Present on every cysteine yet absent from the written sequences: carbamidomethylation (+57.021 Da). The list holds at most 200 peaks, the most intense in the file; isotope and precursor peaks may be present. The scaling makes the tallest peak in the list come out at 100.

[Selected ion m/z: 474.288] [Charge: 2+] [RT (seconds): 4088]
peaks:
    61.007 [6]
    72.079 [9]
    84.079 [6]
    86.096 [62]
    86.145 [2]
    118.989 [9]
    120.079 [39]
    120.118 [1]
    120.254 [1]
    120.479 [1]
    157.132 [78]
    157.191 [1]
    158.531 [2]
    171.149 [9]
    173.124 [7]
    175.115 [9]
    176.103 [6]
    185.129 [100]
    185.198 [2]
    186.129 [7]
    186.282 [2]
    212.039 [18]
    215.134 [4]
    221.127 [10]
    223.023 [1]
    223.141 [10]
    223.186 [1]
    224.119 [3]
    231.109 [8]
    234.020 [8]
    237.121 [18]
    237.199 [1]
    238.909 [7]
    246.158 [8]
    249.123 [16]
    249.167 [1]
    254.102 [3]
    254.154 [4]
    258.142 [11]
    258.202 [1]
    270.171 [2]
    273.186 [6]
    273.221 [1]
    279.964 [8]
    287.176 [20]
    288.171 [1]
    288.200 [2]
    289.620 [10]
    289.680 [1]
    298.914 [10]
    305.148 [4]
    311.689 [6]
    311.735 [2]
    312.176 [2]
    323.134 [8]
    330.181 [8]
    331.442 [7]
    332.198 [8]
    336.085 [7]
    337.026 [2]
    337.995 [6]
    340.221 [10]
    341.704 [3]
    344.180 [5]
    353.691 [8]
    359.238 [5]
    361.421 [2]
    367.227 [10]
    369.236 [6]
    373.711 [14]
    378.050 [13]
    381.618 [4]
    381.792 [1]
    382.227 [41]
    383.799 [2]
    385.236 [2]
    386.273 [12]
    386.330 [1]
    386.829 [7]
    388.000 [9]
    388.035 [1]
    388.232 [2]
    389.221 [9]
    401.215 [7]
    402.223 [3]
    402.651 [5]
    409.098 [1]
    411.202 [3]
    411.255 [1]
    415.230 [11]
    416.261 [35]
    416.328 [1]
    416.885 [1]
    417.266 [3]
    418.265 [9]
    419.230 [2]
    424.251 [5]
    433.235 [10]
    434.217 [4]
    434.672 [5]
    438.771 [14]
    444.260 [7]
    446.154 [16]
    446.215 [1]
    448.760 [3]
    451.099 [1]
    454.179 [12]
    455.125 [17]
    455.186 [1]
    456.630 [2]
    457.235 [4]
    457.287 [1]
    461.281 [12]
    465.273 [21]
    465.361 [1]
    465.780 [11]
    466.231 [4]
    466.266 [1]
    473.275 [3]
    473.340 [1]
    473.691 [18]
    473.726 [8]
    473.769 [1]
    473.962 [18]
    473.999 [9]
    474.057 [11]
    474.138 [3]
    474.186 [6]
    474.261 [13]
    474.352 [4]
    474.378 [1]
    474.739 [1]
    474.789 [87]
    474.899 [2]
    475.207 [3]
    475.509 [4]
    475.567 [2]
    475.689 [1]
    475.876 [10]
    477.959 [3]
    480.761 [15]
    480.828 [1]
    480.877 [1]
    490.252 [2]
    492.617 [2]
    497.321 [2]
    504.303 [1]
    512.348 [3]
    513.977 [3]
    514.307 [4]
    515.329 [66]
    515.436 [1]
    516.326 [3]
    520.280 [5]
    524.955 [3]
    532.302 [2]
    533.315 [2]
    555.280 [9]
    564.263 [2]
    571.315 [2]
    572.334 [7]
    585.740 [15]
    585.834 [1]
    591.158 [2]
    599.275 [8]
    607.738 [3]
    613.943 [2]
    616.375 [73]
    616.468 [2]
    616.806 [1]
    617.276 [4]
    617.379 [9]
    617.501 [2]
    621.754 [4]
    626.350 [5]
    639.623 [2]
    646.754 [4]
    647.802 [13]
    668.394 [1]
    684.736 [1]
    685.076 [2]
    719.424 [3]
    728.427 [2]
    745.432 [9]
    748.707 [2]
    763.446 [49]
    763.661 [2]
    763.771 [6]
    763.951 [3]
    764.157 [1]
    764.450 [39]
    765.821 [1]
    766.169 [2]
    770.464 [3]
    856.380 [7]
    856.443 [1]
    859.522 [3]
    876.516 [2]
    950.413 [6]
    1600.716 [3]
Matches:
* ALFTVGLAR [0.99]
PTMs: none; Theoretical neutral mass: 946.5600 Da; Explained intensity: 41%; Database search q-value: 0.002; Neutral mass: 946.561 Da; Peptide ends: one end was not made by the enzyme; Order taken from the database: A8-R9
Matched peaks:
246.158	y2
359.238	y3
416.261	y4
515.329	y5
616.375	y6
763.446	y7
382.227	y7++
876.516	y8
438.771	y8++
185.129	b2
332.198	b3
745.432	y7-H2O
373.711	y7-NH3++
415.230	b4-H2O
514.307	b5-H2O
571.315	b6-H2O
157.132	a2
465.273	precursor-H2O++
221.127	int FT-CO
249.123	int FT
72.079	imm. V
86.096	imm. L/I
120.079	imm. F
417.266	y4 iso1

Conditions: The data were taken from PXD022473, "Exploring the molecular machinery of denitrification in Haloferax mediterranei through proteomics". The sample comes from Haloferax mediterranei ATCC 33500. Membrane pellet solubilised with Triton X-100, enriched by DEAE-Sepharose then Q-Sepharose; TCA precipitation, reduction, alkylation, trypsin in-solution digestion, C18 desalting; Agilent 1290 LC with AdvanceBio peptide mapping column, 6550 QTOF, positive ESI, Auto MS/MS top 20. The digestion used trypsin. MS/MS fragmentation: CID.